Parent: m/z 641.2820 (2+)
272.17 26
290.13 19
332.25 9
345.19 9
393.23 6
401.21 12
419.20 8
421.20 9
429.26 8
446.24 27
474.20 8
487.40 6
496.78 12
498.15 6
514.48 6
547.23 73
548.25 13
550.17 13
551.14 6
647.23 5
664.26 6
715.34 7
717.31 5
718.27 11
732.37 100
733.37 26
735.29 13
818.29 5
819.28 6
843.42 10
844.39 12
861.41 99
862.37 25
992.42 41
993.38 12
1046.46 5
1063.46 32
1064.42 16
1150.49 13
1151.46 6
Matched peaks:
272.17 → b3-H2O
290.13 → b3
332.25 → y3
393.23 → a4
421.20 → b4
429.26 → y4-NH3
446.24 → y4
496.78 → y9++
547.23 → y5
548.25 → y5 M+1
550.17 → b5
551.14 → b5 M+1
647.23 → b6-NH3
664.26 → b6
715.34 → y7-NH3
717.31 → b7-H2O
718.27 → b7-NH3
732.37 → y7
733.37 → y7 M+1
735.29 → b7
818.29 → b8-H2O
819.28 → b8-NH3
843.42 → y8-H2O
844.39 → y8-NH3
861.41 → y8
862.37 → y8 M+1
992.42 → y9
993.38 → y9 M+1
1063.46 → y10
1064.42 → b10
1150.49 → y11
1151.46 → y11 M+1
Putative peptide: MSAMENATNNAK
Certainty: very strong, 99%
Calculated monoisotopic mass: 1280.5489 Da; Precursor error: +0.4 ppm; Explained intensity: 92%; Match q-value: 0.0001; Taxon: Bdellovibrio bacteriovorus; Neutral mass: 1280.549 Da

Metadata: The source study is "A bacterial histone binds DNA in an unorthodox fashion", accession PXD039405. Experimental condition: organism: Bdellovibrio bacteriovorus; material: cells; extract: sucrose gradient top fraction (soluble cytosolic proteins); method: LTQ Orbitrap Velos, CID, 120 min stepped gradient. The peptides result from digestion with trypsin. The fragments were produced by CID. The fragment scans are low resolution (about ±0.5 m/z).